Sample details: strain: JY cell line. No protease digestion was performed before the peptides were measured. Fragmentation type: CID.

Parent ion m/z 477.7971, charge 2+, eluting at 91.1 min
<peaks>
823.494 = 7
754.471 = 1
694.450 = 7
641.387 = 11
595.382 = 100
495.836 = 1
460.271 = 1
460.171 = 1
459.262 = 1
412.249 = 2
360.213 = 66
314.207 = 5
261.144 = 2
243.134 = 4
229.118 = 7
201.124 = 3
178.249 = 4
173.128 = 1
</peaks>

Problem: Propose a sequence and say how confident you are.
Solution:
#1 SLLPAIVEL | very high

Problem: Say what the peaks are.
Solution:
  261.144 y2 +EL
  360.213 y3 +V
  641.387 y6 +PAI
  754.471 y7 +L
  201.124 b2 +SL
  314.207 b3 +L
  595.382 b6 +PAI
  694.450 b7 +V
  823.494 b8 +E
  243.134 y2-H2O
  173.128 a2
  229.118 internal VE

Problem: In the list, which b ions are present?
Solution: b2, b3, b6, b7 and b8.

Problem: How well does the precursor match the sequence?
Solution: Computed m/z 477.7971, giving -0.1 ppm error.

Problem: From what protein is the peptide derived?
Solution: Serine/threonine-protein phosphatase 2A 65 kDa regulatory subunit A alpha isoform (PPP2R1A, P30153), residues 403 to 411; number of other genes with the same peptide: 1.